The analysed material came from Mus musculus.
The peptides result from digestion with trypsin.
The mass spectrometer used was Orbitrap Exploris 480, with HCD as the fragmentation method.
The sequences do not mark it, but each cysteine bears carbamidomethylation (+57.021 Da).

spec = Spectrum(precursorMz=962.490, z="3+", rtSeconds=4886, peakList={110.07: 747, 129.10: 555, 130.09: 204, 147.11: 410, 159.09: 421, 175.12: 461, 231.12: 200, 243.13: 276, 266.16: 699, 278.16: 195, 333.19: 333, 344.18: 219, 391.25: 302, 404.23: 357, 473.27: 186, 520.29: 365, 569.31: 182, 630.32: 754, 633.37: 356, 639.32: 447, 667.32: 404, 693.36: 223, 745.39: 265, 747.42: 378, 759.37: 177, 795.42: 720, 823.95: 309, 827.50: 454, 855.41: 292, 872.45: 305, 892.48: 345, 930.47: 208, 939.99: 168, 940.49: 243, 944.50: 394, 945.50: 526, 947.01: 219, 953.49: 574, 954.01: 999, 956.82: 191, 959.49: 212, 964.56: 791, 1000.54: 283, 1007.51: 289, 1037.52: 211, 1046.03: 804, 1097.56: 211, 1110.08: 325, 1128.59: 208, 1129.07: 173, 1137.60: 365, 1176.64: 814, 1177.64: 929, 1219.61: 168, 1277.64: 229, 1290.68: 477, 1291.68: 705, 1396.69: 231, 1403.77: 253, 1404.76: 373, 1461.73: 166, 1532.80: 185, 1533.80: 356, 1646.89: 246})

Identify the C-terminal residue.
Lysine, i.e. K.

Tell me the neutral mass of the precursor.
2884.448 Da, found by subtracting 1.00728 from the m/z and multiplying the difference by 3.

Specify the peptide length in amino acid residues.
It contains 24 residues.

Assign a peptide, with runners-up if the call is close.
- IETWHKPDLGTQENVHKLEPEAWK (confidence 0.99)

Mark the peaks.
147.11 y1
333.19 y2
404.23 y3
630.32 y5
759.37 y6
872.45 y7
1000.54 y8
1137.60 y9
569.31 y9++
939.99 y16++
1046.03 y18++
1110.08 y19++
243.13 b2
344.18 b3
667.32 b5
795.42 b6
892.48 b7
1007.51 b8
1128.59 b19++
129.10 y1-H2O
130.09 y1-NH3
1037.52 y18-NH3++
639.32 a5
956.82 precursor-NH3+++
110.07 imm. H
159.09 imm. W
940.49 y16++ 13C

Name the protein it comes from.
Phosphatidylinositol transfer protein alpha isoform (Pitpna, P53810), residues 112 to 135.

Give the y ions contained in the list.
y1, y2, y3, y5, y6, y7, y8, y9, y16, y18 and y19.

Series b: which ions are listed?
b2, b3, b5, b6, b7, b8 and b19.

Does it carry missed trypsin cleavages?
Missed cleavages: 1; C-terminal to K17.